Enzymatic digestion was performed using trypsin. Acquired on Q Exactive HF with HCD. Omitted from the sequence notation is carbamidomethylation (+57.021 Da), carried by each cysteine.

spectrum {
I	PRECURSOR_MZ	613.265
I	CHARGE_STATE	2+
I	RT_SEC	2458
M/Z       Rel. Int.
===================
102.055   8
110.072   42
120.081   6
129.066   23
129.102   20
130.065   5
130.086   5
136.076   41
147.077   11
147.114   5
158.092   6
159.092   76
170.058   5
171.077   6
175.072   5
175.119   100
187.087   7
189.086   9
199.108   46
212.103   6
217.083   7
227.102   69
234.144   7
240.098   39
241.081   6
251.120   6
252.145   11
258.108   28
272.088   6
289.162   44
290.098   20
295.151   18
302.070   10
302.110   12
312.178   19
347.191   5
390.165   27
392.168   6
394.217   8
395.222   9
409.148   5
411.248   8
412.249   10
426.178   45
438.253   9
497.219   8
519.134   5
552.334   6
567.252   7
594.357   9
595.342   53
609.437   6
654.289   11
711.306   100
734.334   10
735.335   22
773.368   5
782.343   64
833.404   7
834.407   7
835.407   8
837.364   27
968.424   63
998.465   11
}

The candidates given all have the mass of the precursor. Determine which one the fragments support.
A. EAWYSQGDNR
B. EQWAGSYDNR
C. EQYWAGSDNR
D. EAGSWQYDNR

Selected: B, EQWAGSYDNR.

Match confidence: 99%
Ions assigned:
m/z 102.06: a1
m/z 129.07: AG internal
m/z 136.08: Imm-Y
m/z 158.09: y1-NH3
m/z 159.09: Imm-W
m/z 175.12: y1
m/z 240.10: b2-H2O
m/z 241.08: b2-NH3
m/z 258.11: b2
m/z 289.16: y2
m/z 426.18: b3-H2O
m/z 497.22: b4-H2O
m/z 567.25: y4
m/z 654.29: y5
m/z 711.31: y6
m/z 782.34: y7
m/z 968.42: y8